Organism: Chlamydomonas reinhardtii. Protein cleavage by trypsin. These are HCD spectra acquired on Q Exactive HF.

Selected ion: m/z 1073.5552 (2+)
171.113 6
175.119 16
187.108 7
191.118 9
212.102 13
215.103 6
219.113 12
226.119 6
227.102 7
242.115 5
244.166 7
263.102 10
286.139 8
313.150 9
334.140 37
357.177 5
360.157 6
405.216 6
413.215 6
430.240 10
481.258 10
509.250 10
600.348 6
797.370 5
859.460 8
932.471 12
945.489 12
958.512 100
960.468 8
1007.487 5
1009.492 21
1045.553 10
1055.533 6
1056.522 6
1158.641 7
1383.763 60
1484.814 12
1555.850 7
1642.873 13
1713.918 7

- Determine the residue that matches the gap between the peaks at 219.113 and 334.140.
  Here the gap is 115.027, a match for aspartate (D) with its residue mass of 115.027.

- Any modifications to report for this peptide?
  Nope.

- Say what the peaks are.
  * 175.119 = y1
* 430.240 = y4
* 600.348 = y6
* 859.460 = y9
* 1158.641 = y12
* 1383.763 = y14
* 1484.814 = y15
* 1555.850 = y16
* 1642.873 = y17
* 1713.918 = y18
* 219.113 = b2
* 334.140 = b3
* 413.215 = y4-NH3
* 191.118 = a2
* 171.113 = int(VA)
* 187.108 = int(VS)
* 215.103 = int(DV)
* 226.119 = int(PQ)
* 263.102 = int(FD)
* 286.139 = int(DVA)
* 313.150 = int(PQS)
* 357.177 = int(SATP)

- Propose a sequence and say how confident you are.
  AFDVASATPQSIVSATAVGPTR
Confidence: 90%

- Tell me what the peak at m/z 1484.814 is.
  The m/z 1484.814 peak is y15, meaning the last 15 residues (TPQSIVSATAVGPTR), charge 1+.

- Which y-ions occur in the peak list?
  y1, y4, y6, y9, y12, y14, y15, y16, y17 and y18.

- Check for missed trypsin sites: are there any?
  Zero.

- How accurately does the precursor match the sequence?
  The error is -5.0 ppm, given a calculated m/z of 1073.5606.